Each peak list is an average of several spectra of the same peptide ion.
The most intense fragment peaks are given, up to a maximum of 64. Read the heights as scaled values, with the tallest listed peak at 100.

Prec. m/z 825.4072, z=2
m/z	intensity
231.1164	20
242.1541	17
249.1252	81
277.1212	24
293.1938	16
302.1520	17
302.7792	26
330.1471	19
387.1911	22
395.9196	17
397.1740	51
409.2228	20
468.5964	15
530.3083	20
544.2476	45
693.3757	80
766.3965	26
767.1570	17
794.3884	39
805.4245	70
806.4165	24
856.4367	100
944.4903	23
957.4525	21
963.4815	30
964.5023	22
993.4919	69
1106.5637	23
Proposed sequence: E(-18.01)AVDFLHYYAGQVR
Conf.: 0.90
Modified residues: cyclisation to pyroglutamate on E1
Theoretical neutral mass: 1648.7998 Da
Cleavages seen: 6 of 13
Organism: Escherichia coli
Peak assignments:
231.1164	20	none
242.1541	17	none
249.1252	81	none
277.1212	24	none
293.1938	16	none
302.1520	17	none
302.7792	26	none
330.1471	19	none
387.1911	22	none
395.9196	17	none
397.1740	51	b4
409.2228	20	none
468.5964	15	none
530.3083	20	y5
544.2476	45	b5
693.3757	80	y6
766.3965	26	a7
767.1570	17	none
794.3884	39	b7
805.4245	70	none
806.4165	24	none
856.4367	100	y7
944.4903	23	none
957.4525	21	b8
963.4815	30	none
964.5023	22	none
993.4919	69	y8
1106.5637	23	none

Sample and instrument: The sample derives from Escherichia coli. Fragmentation used: HCD.